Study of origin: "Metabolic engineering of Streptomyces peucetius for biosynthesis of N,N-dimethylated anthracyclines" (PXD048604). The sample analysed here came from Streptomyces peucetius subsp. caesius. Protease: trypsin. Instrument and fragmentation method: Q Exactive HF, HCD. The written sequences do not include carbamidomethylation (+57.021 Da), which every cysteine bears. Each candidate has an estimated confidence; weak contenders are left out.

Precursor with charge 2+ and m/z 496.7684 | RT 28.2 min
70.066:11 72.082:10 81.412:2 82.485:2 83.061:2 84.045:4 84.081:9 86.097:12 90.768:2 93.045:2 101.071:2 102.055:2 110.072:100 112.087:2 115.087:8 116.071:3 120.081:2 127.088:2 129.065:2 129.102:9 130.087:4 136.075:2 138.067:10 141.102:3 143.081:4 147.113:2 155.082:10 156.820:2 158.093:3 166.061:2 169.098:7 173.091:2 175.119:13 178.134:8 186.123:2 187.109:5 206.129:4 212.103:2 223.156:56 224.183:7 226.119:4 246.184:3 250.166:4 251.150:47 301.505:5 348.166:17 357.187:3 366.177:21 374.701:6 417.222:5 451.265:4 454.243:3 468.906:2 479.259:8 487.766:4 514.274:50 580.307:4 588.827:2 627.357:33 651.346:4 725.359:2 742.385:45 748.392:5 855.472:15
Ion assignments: {"70.066": "immonium P", "86.097": "immonium L/I", "101.071": "int. GA-CO", "110.072": "immonium H", "112.087": "immonium R-NH3", "127.088": "int. PG-CO", "129.065": "int. GA", "155.082": "int. PG", "158.093": "y(1)-NH3", "175.119": "y(1)", "212.103": "int. PGG", "223.156": "a(2)", "251.150": "b(2)", "348.166": "b(3)-H2O", "366.177": "b(3)", "417.222": "y(5)", "451.265": "a(4)", "479.259": "b(4)", "487.766": "prec-H2O^2+", "514.274": "y(6)", "627.357": "y(7)", "725.359": "y(8)-NH3", "742.385": "y(8)", "855.472": "y(9)"}
Sequence: HLDLPGGAGR
Posterior probability: 99%
Could also be: none close
PTMs: none
Share of listed intensity explained: 74%
Protein's organism: Streptomyces peucetius
Neutral mass: 991.522 Da
Residues whose order the peaks leave open: G6-G9